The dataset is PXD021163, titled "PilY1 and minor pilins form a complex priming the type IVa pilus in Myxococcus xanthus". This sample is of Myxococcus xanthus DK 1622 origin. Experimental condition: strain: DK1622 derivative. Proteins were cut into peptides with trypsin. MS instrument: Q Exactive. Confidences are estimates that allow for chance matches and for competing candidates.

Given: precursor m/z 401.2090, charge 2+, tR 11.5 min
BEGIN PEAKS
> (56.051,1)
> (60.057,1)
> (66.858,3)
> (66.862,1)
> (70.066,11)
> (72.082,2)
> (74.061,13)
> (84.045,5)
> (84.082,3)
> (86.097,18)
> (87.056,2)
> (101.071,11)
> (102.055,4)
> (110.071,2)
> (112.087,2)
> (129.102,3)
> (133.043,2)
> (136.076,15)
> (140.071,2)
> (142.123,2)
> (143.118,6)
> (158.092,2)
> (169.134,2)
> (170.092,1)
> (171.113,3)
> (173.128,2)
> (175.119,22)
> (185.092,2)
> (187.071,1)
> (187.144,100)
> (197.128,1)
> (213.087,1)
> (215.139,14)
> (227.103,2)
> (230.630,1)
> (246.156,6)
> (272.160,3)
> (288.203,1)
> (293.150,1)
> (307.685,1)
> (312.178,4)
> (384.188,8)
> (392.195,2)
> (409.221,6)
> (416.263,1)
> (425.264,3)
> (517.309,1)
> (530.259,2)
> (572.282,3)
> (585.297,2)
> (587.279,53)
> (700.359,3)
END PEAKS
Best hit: TLGEPER
Confidence: very likely, 95%
Formula: C33H56N10O13 | Calculated monoisotopic mass: 800.4028 Da | Precursor mass error: +0.8 ppm | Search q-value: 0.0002 | Source protein: Serine--tRNA ligase (serS, Q1DAZ4) | Neutral mass: 800.403 Da | Residues the ladder does not order: E4-E6
Peak annotations: 70.066 = P immonium, 74.061 = a1, 84.045 = E-H2O immonium, 86.097 = L/I immonium, 102.055 = E immonium, 112.087 = R-NH3 immonium, 143.118 = internal LG-CO, 158.092 = y1-NH3, 171.113 = internal LG, 175.119 = y1, 187.071 = internal GE, 187.144 = a2, 197.128 = b2-H2O, 215.139 = b2, 227.103 = internal EP, 272.160 = b3, 384.188 = y3-NH3, 530.259 = y4, 587.279 = y5, 700.359 = y6